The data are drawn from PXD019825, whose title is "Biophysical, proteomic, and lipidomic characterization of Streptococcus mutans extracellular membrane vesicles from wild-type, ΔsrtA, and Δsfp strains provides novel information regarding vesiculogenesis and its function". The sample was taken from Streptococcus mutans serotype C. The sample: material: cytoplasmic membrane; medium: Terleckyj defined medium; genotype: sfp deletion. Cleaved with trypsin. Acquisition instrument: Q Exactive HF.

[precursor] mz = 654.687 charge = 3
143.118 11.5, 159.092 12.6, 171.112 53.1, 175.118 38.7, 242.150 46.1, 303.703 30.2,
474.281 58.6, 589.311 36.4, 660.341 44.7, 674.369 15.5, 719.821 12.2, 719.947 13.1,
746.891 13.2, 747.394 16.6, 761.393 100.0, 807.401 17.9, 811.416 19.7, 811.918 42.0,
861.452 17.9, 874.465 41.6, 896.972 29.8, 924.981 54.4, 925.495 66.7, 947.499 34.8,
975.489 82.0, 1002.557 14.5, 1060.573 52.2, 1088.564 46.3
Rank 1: IGAVEMLAPALLTADLWR with a sodium ion in place of a proton (+21.982 Da); the site is not settled
Confidence: 90%
Protein match: Proline--tRNA ligase (proS, Q8DSJ9); Residues: 64-81; Taxon: Streptococcus mutans; Observed mass: 1961.039 Da
Peak annotations: [(175.118, "y1+"), (474.281, "y3+"), (589.311, "y4+"), (660.341, "y5+"), (761.393, "y6+"), (874.465, "y7+"), (811.416, "y14++"), (924.981, "y17++"), (171.112, "b2+"), (242.150, "b3+"), (807.401, "b8+"), (975.489, "b10+"), (1088.564, "b11+"), (143.118, "a2+"), (947.499, "a10+"), (1060.573, "a11+"), (159.092, "immonium W")]